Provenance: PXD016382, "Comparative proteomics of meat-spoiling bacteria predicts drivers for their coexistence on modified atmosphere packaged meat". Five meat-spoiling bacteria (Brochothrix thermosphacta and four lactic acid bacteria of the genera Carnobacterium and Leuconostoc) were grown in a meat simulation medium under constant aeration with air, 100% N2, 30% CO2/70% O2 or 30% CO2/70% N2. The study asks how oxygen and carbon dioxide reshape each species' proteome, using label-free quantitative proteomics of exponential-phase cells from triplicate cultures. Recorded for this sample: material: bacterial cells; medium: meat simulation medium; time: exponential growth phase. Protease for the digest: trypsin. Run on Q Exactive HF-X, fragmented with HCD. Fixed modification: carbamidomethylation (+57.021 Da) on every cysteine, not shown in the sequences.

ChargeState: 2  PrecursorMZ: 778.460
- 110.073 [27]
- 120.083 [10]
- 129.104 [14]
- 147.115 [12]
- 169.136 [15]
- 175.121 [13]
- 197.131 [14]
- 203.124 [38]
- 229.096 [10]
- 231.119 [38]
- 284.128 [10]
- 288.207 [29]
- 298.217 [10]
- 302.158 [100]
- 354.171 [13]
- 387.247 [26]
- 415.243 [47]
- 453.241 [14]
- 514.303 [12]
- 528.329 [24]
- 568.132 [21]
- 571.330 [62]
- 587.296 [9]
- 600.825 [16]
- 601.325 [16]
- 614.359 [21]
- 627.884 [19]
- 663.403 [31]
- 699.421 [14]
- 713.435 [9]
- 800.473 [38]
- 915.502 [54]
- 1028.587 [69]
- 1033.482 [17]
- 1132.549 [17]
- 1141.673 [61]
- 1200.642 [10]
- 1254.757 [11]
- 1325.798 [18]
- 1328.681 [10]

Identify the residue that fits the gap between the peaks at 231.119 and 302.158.
Observed 71.039, residue mass 71.037, matched to alanine (A).

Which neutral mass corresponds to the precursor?
1554.905 Da. Working: subtract the proton mass 1.00728 from the m/z, then multiply by 2.

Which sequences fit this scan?
MVAILLDTKGPEIR
Probability: 99%

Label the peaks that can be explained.
175.121 is y1 | 203.124 is a2 | 231.119 is b2 | 284.128 is int GPE | 288.207 is y2 | 298.217 is int AIL | 302.158 is b3 | 387.247 is a4 | 415.243 is b4 | 514.303 is y4 | 528.329 is b5 | 571.330 is y5 | 627.884 is y11^2 | 663.403 is y12^2 | 699.421 is y6 | 800.473 is y7 | 915.502 is y8 | 1028.587 is y9 | 1141.673 is y10 | 1254.757 is y11 | 1325.798 is y12

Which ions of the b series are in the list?
b2, b3, b4 and b5.

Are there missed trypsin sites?
After K9; 1 in total.